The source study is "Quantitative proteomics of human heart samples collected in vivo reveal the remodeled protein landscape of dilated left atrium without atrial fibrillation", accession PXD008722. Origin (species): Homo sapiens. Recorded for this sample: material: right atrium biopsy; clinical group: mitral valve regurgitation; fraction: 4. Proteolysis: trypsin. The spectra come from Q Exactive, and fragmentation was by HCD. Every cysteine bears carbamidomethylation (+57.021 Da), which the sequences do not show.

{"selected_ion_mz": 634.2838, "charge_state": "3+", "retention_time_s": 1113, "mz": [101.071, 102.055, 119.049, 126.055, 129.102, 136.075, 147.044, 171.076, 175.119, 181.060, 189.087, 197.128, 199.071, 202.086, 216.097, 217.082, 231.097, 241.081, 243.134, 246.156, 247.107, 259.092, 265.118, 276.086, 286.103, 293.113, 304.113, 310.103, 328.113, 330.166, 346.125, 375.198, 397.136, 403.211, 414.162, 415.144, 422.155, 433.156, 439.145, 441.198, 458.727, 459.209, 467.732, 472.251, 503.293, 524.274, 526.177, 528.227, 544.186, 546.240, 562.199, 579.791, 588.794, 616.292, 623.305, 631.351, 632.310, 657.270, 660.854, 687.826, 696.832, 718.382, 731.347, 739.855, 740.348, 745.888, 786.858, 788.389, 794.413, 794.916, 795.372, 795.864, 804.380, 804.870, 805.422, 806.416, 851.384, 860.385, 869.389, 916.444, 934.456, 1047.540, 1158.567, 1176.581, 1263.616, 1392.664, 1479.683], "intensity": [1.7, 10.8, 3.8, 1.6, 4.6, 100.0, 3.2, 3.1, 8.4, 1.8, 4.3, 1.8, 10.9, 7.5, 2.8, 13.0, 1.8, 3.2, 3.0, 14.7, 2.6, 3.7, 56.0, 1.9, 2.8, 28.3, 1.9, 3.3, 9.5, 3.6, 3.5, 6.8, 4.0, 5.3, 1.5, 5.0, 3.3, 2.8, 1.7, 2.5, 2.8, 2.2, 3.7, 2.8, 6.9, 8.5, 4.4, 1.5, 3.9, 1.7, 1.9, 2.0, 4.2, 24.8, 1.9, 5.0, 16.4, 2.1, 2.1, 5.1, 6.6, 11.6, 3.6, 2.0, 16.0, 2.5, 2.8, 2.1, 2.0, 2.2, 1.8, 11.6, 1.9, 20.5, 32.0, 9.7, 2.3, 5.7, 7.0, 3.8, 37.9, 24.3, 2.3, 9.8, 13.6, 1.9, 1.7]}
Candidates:
1) YEESQ[+0.9840]SELESSQKEAR [99%]
Error: -2.0 ppm
Cleavages seen: 15 of 15
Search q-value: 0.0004
Precursor neutral mass: 1899.830 Da
Stretches of unproven order: none
Identified fragments:
| m/z | ion |
|---|---|
| 101.071 | imm. Q |
| 102.055 | imm. E |
| 136.075 | imm. Y |
| 175.119 | y1 |
| 189.087 | internal-ES-CO |
| 199.071 | internal-ES-H2O |
| 216.097 | internal-SQ |
| 217.082 | internal-ES |
| 231.097 | internal-EE-CO |
| 241.081 | internal-EE-H2O |
| 243.134 | internal-EL |
| 246.156 | y2 |
| 259.092 | internal-EE |
| 265.118 | a2 |
| 286.103 | internal-SQ[+0.9840]S-H2O |
| 293.113 | b2 |
| 304.113 | internal-SQ[+0.9840]S |
| 328.113 | internal-EES-H2O |
| 330.166 | internal-SEL |
| 346.125 | internal-EES |
| 375.198 | y3 |
| 403.211 | y7^2 |
| 422.155 | b3 |
| 433.156 | internal-ESQ[+0.9840]S |
| 458.727 | y8-H2O^2 |
| 459.209 | internal-Q[+0.9840]SEL |
| 467.732 | y8^2 |
| 503.293 | y4 |
| 524.274 | y9^2 |
| 579.791 | y10-H2O^2 |
| 588.794 | y10^2 |
| 623.305 | y11-H2O^2 |
| 631.351 | y5 |
| 632.310 | y11^2 |
| 687.826 | y12-H2O^2 |
| 696.832 | y12^2 |
| 718.382 | y6 |
| 731.347 | y13-H2O^2 |
| 740.348 | y13^2 |
| 788.389 | y7-NH3 |
| 795.864 | y14-H2O^2 |
| 804.870 | y14^2 |
| 805.422 | y7 |
| 860.385 | y15-H2O^2 |
| 869.389 | y15^2 |
| 916.444 | y8-H2O |
| 934.456 | y8 |
| 1047.540 | y9 |
| 1158.567 | y10-H2O |
| 1176.581 | y10 |
| 1263.616 | y11 |
| 1392.664 | y12 |
| 1479.683 | y13 |